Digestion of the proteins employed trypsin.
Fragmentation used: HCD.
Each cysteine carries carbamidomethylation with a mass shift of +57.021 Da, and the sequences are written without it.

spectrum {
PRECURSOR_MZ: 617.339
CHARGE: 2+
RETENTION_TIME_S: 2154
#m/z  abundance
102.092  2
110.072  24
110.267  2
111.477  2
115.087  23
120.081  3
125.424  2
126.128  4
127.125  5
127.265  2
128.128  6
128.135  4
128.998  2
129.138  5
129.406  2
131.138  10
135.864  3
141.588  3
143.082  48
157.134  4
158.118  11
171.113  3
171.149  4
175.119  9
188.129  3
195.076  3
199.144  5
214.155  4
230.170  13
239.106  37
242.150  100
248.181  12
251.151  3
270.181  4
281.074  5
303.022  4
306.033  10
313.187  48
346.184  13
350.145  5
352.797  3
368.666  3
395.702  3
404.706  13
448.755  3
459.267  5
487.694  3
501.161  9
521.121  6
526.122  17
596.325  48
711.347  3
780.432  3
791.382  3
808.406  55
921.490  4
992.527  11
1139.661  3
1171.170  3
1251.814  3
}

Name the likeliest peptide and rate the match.
1. (+43.01)-VVALPDHLGNR 99%

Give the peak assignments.
110.072 (H immonium), 115.087 (a1), 143.082 (b1), 171.113 (internal VA), 175.119 (y1), 214.155 (a2), 242.150 (b2), 251.151 (internal HL), 313.187 (b3), 346.184 (y3), 350.145 (internal PDH), 395.702 (y7-H2O++), 404.706 (y7++), 459.267 (y4), 596.325 (y5), 711.347 (y6), 791.382 (y7-NH3), 808.406 (y7), 921.490 (y8), 992.527 (y9)

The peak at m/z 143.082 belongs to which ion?
The peak at m/z 143.082 comes from b1, that is, the first residue (V), charge 1+.

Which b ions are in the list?
b1, b2 and b3.